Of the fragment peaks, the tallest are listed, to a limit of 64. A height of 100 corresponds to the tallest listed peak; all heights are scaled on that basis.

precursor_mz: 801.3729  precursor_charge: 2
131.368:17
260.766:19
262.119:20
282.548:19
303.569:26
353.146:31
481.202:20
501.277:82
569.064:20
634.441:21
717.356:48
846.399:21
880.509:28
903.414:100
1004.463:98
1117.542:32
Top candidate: LC[Propionamide]WPQGFSWNHR
Est. probability: 60%
Peak assignments: 846.399: y6+, 903.414: b7+

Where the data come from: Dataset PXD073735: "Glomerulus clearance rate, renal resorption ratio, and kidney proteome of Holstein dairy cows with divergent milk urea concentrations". organism=Bos taurus. Sample conditions: strain: German Holstein; material: kidney cortex and medulla; medium: total mixed ration, 15% crude protein. Cleaved with trypsin. These spectra were measured on Q Exactive HF.